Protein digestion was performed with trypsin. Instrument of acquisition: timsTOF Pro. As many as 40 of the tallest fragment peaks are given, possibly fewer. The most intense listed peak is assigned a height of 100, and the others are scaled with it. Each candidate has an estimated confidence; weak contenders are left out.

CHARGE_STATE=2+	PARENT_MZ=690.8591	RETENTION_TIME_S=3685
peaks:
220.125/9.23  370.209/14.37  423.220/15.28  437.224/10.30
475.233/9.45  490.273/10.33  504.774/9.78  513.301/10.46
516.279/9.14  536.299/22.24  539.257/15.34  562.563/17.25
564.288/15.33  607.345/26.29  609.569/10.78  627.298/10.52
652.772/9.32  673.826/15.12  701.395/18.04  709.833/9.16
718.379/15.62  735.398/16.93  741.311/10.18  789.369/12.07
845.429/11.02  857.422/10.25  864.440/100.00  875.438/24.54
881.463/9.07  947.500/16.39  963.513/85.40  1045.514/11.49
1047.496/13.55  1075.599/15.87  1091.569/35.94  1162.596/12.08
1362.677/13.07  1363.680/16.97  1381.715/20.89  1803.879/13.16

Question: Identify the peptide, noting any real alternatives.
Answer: FAAQVEQALFEK (99%)

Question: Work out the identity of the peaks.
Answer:
423.220: y3
536.299: y4
607.345: y5
735.398: y6
864.440: y7
963.513: y8
1091.569: y9
1162.596: y10
845.429: b8
718.379: y6-17
370.209: internal AAQV